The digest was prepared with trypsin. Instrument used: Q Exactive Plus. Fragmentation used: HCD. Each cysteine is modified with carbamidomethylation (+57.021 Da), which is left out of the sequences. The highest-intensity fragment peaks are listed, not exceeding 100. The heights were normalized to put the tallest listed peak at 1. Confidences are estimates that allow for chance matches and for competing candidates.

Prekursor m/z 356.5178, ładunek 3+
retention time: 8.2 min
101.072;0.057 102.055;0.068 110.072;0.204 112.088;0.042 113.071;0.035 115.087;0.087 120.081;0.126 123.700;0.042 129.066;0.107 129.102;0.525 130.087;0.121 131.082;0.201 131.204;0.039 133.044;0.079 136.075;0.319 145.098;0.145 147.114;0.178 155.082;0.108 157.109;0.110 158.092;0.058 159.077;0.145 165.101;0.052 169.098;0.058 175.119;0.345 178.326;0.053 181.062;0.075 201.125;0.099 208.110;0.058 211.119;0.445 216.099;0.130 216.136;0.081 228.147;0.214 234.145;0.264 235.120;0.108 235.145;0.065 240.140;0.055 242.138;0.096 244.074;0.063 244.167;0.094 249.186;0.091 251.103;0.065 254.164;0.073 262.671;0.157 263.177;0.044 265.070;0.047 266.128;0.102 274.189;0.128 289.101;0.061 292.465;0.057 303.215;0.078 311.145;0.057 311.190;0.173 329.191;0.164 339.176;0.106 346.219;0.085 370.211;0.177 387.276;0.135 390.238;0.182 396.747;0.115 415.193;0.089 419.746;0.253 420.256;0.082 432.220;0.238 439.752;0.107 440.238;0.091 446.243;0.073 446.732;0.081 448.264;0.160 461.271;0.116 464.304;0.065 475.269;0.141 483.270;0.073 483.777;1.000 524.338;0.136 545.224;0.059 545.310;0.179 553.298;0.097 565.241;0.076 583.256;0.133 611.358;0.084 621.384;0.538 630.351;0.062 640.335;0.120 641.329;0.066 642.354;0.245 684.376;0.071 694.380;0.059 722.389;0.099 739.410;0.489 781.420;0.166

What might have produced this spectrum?
ASQCPHIVR - very strong, 99%

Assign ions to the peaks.
175.119 -> y1 | 274.189 -> y2 | 387.276 -> y3 | 524.338 -> y4 | 262.671 -> y4(2+) | 621.384 -> y5 | 311.190 -> y5(2+) | 781.420 -> y6 | 159.077 -> b2 | 157.109 -> y1-H2O | 158.092 -> y1-NH3 | 446.732 -> y7-NH3(2+) | 131.082 -> a2 | 101.072 -> immonium Q | 110.072 -> immonium H | 112.088 -> immonium R-NH3 | 133.044 -> immonium C(cam)